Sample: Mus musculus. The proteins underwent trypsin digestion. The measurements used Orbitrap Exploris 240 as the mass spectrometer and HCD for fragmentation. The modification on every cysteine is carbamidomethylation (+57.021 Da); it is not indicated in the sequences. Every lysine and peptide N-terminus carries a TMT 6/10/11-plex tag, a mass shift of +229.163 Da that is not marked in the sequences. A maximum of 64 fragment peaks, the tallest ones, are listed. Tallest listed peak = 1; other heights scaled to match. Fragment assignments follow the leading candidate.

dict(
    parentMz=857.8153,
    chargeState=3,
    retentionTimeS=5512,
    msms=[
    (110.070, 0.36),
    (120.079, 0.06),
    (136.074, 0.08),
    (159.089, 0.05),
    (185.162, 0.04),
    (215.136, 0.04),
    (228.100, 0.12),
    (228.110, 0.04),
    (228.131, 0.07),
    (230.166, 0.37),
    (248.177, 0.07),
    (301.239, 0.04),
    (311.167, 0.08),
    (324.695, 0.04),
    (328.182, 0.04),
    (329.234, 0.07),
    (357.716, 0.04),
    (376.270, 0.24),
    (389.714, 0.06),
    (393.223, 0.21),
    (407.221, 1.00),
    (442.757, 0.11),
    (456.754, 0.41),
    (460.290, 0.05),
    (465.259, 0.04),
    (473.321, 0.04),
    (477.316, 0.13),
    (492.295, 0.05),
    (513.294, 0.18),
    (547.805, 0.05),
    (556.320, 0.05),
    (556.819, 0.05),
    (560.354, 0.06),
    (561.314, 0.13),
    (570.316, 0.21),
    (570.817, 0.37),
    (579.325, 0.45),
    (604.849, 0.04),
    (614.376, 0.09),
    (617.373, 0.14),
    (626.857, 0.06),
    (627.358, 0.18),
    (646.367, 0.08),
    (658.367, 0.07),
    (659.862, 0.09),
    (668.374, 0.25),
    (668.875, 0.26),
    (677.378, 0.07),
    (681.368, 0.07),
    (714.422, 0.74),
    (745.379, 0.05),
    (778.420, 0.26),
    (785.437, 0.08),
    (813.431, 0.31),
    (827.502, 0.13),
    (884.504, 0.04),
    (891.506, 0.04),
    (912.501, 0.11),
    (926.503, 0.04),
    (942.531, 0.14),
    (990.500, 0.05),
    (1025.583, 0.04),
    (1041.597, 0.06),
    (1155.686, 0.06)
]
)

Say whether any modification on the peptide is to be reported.
Yes; oxidation on M17.

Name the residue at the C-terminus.
Lysine [K].

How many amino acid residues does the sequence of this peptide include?
19 residues in total.

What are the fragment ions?
376.27 y1 +K | 477.32 y2 +T | 681.37 y4 +GM[Oxidation] | 778.42 y5 +P | 389.71 y5²⁺ | 891.51 y6 +L | 329.23 b1 +V | 492.30 b2 +Y | 579.33 b3 +S | 813.43 b5 +PH | 407.22 b5²⁺ | 912.50 b6 +V | 456.75 b6²⁺ | 1025.58 b7 +L | 513.29 b7²⁺ | 570.32 b8²⁺ +N | 626.86 b9²⁺ +L | 677.38 b10²⁺ +T | 460.29 y2-NH3 | 560.35 y3-CH4SO | 617.37 y4-CH4SO | 714.42 y5-CH4SO | 357.72 y5-CH4SO²⁺ | 827.50 y6-CH4SO | 942.53 y7-CH4SO | 1041.60 y8-CH4SO | 561.31 b3-H2O | 658.37 b4-H2O | 668.37 b10-H2O²⁺ | 301.24 a1 | 785.44 a5 | 884.50 a6 | 215.14 internal LT | 228.13 internal LN | 328.18 internal LVD | 110.07 imm. H | 136.07 imm. Y | 230.17 tag ion | 668.88 b10-H2O²⁺+i

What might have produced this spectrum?
- VYSPHVLNLTLVDLPGM[Oxidation]TK - high, 99%